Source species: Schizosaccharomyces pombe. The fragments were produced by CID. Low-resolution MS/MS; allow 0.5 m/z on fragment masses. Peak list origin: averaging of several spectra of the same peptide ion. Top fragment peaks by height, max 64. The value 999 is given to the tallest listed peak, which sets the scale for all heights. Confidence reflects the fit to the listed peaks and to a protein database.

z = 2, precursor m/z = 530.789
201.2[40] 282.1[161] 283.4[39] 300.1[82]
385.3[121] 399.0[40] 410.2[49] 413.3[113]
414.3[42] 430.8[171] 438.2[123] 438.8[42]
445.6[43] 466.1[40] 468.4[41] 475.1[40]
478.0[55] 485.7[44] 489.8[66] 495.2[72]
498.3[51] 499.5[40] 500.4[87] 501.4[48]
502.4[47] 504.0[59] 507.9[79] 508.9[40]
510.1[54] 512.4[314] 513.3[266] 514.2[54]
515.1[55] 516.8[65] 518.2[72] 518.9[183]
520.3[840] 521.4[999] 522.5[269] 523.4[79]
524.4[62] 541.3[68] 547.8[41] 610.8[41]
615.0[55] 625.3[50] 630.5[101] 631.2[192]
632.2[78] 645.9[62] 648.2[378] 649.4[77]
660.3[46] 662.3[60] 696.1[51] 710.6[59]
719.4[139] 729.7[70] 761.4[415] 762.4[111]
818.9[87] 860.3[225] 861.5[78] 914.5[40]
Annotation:
* 520.3 = y4
* 648.2 = y5
* 761.4 = y6
* 860.3 = y7
* 430.8 = y7(2+)
* 201.2 = b2
* 300.1 = b3
* 413.3 = b4
* 541.3 = b5
* 914.5 = b8
* 631.2 = y5-NH3
* 282.1 = b3-H2O
* 385.3 = a4
* 521.4 = precursor-H2O(2+)
* 414.3 = b4 isotope
* 632.2 = y5-NH3 isotope
* 762.4 = y6 isotope
Leading candidate: LSVIQPEM(+15.99)K
Match confidence: near certain, 99%
Monoisotopic mass: 1059.5634 Da | Backbone bonds with an ion: 5 of 8 | Protein: Mitochondrial inner membrane protein oxa1-1 (oxa101, O14300) | Location: 115-123